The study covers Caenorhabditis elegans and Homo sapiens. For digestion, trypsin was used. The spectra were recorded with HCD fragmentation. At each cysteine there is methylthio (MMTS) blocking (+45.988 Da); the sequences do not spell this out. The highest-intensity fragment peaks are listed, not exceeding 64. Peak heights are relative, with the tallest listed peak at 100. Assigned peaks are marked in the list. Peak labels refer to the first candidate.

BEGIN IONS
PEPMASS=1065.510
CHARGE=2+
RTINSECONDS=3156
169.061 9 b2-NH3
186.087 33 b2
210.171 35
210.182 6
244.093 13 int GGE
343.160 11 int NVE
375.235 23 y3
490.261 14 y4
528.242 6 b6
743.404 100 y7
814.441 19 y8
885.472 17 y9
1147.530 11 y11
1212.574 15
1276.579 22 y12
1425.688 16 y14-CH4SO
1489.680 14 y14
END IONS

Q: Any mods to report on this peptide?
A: Yes, it carries oxidation on M11.

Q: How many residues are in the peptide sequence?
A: 21 residues in total.

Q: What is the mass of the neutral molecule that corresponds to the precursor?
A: 2129.005 Da, where the mass equals 2 times (m/z − 1.00728).

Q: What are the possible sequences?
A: GQVGGEINVEM(+15.99)DAAPGVDLSR - secure

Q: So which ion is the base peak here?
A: m/z 743.404 is assigned as y7, that is, the last 7 residues (PGVDLSR), charge 1+.

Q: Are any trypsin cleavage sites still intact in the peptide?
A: It has none.